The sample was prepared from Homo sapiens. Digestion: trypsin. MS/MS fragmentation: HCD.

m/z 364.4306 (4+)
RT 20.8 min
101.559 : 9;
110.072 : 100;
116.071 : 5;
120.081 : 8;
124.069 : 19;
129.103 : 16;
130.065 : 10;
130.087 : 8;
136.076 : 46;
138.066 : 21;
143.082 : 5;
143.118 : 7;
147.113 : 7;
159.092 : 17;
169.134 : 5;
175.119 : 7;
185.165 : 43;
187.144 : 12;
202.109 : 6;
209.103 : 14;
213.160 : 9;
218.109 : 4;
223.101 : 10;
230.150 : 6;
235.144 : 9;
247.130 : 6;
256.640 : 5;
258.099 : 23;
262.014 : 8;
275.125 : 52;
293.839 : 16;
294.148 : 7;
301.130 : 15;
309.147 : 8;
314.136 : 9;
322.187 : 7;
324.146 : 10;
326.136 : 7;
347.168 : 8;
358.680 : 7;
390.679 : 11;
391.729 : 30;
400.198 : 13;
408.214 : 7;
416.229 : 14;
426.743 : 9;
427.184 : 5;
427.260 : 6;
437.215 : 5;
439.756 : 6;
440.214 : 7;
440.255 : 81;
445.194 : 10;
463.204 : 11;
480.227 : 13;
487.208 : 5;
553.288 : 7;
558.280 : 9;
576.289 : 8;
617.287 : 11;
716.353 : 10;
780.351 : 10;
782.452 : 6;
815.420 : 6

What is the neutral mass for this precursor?
It comes to 1453.693 Da, via (m/z − 1.00728) × 4.

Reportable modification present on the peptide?
Yes, this peptide has oxidation on M10.

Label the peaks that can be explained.
y1 +K 147.113
y2 +M[+15.9949] 294.148
y3 +W 480.227
y4 +H 617.287
y4^2+ 309.147
y5 +Y 780.351
y5^2+ 390.679
y6^2+ +V 440.214
b2 +HH 275.125
b2^2+ 138.066
b4 +ST 463.204
b5 +I 576.289
y1-18 129.103
y1-17 130.087
y2-64 230.150
y3-64 416.229
y4-64 553.288
y5-64 716.353
y5-64^2+ 358.680
y6-64 815.420
y6-64^2+ 408.214
b4-18 445.194
b4-18^2+ 223.101
b5-18 558.280
a2 247.130
internal IV-28 185.165
internal IV 213.160
internal YH 301.130
internal HW 324.146
internal VYH 400.198
internal YHW 487.208
imm. H 110.072
imm. Y 136.076
imm. W 159.092

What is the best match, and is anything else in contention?
1. HHSTIVYHWM[+15.9949]K 0.99

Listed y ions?
y1, y2, y3, y4, y5 and y6.